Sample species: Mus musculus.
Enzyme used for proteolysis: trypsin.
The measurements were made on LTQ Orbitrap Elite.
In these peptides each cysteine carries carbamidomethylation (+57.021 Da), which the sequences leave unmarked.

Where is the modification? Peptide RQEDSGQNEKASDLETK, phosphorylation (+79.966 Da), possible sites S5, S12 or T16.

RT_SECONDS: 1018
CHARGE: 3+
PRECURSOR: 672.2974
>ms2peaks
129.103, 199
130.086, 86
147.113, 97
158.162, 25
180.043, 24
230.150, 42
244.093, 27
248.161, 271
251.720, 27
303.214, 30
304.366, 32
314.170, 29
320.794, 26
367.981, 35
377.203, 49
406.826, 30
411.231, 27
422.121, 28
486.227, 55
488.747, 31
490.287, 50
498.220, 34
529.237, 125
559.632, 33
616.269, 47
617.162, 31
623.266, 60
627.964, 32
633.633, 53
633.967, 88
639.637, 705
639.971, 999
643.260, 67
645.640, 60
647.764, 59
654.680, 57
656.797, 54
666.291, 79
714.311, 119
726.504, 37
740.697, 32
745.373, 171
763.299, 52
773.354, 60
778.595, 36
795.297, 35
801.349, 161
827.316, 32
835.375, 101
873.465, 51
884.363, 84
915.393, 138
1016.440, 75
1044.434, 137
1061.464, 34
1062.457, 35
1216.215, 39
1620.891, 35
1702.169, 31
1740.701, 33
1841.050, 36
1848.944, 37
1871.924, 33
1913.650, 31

Take y2 at 248.161, b13^2 at 763.299 and b15^2 at 884.363: this evidence fits S12 and not T16. There is a fit between y8^2 at 486.227, b8 at 915.393 and b9 at 1044.434 and S12, and none between y8^2 at 486.227, b8 at 915.393 and b9 at 1044.434 and S5. The modified residue is S12: RQEDSGQNEKAS[Phospho]DLETK.

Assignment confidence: 0.99
Ions assigned: {"y1-18": 129.103, "y1-17": 130.086, "y1": 147.113, "y2-18": 230.150, "NE internal": 244.093, "y2": 248.161, "y3": 377.203, "y8^2": 486.227, "y4": 490.287, "b4": 529.237, "b5": 616.269, "precursor-98^3": 639.637, "precursor-98^3 iso1": 639.971, "b12-98^2": 656.797, "precursor-18^3": 666.291, "b13-98^2": 714.311, "y7-98": 745.373, "b13^2": 763.299, "a7": 773.354, "b7": 801.349, "b15-98^2": 835.375, "y8-98": 873.465, "b15^2": 884.363, "b8": 915.393, "a9": 1016.440, "b9": 1044.434}